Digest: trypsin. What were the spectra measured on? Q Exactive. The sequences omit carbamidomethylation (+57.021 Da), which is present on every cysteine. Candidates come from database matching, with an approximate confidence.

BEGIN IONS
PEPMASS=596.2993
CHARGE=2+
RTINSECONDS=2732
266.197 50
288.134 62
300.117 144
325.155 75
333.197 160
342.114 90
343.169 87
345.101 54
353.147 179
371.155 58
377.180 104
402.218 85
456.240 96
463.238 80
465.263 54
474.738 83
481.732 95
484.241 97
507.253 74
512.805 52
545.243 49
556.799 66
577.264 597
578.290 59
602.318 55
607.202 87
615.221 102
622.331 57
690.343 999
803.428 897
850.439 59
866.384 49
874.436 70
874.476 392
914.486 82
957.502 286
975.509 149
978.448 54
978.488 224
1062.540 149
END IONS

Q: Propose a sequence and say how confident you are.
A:
1) ESTALLDEWK	0.99

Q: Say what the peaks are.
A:
- y2, 333.20
- y4, 577.26
- y5, 690.34
- y6, 803.43
- y6^2+, 402.22
- y7, 874.48
- y8, 975.51
- y9, 1062.54
- y8-H2O, 957.50
- b3-H2O, 300.12
- b4-H2O, 371.16
- b5-H2O, 484.24

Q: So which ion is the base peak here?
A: The ion y5 accounts for m/z 690.343: the last 5 residues (LDEWK), charge 1+.

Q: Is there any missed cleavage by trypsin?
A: None present.